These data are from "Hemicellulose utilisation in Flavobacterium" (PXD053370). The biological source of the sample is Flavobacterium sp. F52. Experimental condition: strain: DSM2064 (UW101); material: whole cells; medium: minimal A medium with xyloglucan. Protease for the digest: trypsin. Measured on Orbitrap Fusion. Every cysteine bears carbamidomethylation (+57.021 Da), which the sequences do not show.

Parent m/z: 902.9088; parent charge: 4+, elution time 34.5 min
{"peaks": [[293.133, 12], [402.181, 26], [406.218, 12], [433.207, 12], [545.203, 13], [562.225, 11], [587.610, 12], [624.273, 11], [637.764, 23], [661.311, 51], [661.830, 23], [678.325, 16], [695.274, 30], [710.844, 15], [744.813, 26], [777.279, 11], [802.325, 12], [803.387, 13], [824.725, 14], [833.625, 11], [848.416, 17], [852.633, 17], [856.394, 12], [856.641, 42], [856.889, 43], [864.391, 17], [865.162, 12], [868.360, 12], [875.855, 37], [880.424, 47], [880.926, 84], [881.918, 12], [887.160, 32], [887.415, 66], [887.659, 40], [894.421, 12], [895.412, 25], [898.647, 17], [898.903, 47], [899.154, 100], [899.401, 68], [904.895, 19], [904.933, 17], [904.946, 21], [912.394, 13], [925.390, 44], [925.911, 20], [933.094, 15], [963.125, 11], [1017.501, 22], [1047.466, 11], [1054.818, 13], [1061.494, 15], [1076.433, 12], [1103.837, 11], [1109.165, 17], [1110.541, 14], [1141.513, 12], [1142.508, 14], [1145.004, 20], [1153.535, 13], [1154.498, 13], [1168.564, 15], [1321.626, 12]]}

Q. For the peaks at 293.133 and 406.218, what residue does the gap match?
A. The difference is 113.085, which corresponds to leucine or isoleucine (L/I), residue mass 113.084.

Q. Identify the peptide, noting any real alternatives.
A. WPYDYSNPNHDVDFVPQNVPM[Oxidation]KEGEEVLHH
How sure: firm

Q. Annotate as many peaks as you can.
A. y2 = 293.133; y3 = 406.218; y11 = 1321.626; y11 2+ = 661.311; y12 2+ = 710.844; y15 2+ = 880.424; y19 2+ = 1110.541; y21 3+ = 824.725; y24 3+ = 933.094; y27 3+ = 1054.818; y28 3+ = 1109.165; y29 3+ = 1141.513; y29 4+ = 856.394; b4 = 562.225; b10 2+ = 637.764; b11 2+ = 695.274; b12 2+ = 744.813; b13 2+ = 802.325; b14 2+ = 875.855; b15 2+ = 925.390; p-NH3 4+ = 898.647; y29 4+ 13C = 856.641; y29 4+ 13C2 = 856.889; y15 2+ 13C = 880.926; p-NH3 4+ 13C = 898.903; p-NH3 4+ 13C2 = 899.154; p-NH3 4+ 13C3 = 899.401